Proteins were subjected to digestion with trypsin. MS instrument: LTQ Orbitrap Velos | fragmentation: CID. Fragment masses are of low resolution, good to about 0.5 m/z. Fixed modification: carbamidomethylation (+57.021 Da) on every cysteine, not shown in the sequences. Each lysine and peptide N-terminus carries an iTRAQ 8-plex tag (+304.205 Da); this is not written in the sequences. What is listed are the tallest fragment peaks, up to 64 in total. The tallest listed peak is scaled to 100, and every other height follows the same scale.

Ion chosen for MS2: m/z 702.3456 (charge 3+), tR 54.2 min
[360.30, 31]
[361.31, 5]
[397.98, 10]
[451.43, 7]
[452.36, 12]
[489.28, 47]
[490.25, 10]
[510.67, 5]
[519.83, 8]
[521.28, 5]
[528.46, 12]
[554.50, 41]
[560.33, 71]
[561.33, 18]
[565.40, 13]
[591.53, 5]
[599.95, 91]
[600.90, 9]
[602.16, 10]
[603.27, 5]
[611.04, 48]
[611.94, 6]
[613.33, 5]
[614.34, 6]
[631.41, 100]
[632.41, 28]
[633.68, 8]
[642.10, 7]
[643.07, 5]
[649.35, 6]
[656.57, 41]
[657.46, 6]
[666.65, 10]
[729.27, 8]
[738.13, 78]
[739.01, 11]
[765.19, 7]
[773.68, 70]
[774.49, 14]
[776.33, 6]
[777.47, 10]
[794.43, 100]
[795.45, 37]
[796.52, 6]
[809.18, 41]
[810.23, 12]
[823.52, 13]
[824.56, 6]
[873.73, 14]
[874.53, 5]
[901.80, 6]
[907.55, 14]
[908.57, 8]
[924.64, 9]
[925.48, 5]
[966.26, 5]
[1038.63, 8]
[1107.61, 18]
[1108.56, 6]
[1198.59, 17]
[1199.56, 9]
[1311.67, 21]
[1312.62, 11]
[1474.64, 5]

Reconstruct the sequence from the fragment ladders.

The precursor, m/z 702.3456 with charge state 3+, has neutral mass 2104.015 Da.

Series: y; read from: C-terminus; start: water plus a proton (19.018):
y(n) 360.30: +341.28 = a stretch of undetermined residues
y(n) 489.28: +128.98 = E
y(n) 560.33: +71.05 = A
y(n) 631.41: +71.08 = A
y(n) 794.43: +163.02 = Y
y(n) 907.55: +113.12 = L/I
Interval from the last y ion to the full peptide (MH+): 1197.47 = a stretch of undetermined residues

b series | from N-terminus | start H+ (1.007):
b1 452.36: +451.35 = F with the terminal +304.21
b2 565.40: +113.04 = L/I
b4 823.52: +258.12 = tentatively E + E
b5 924.64: +101.12 = T
b6 1038.63: +113.99 = N
b7 1198.59: +159.96 = C(+57.02)
b8 1311.67: +113.08 = L/I
b9 1474.64: +162.97 = Y

What the steps support is FL<gap 258.12>TNCLYAAE<gap 341.28>; they leave the rest open. Each L may be isoleucine.

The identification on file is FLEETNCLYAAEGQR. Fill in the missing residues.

EE weighs 258.085, for the gap of 258.12.
GQR weighs 341.181, for the gap of 341.28.
Its calculated mass is 2104.020 Da, and the precursor gives 2104.015.

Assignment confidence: near certain
What each peak is:
- 360.30: y3
- 489.28: y4
- 560.33: y5
- 631.41: y6
- 794.43: y7
- 397.98: y7 2+
- 907.55: y8
- 642.10: y11 2+
- 452.36: b1
- 565.40: b2
- 823.52: b4
- 924.64: b5
- 1038.63: b6
- 519.83: b6 2+
- 1198.59: b7
- 599.95: b7 2+
- 1311.67: b8
- 656.57: b8 2+
- 1474.64: b9
- 738.13: b9 2+
- 773.68: b10 2+
- 809.18: b11 2+
- 873.73: b12 2+
- 966.26: b14 2+
- 613.33: y6-H2O
- 614.34: y6-NH3
- 776.33: y7-H2O
- 361.31: y3 13C
- 490.25: y4 13C
- 561.33: y5 13C
- 632.41: y6 13C
- 795.45: y7 13C
- 824.56: b4 13C
- 908.57: y8 13C
- 925.48: b5 13C
- 1199.56: b7 13C
- 1312.62: b8 13C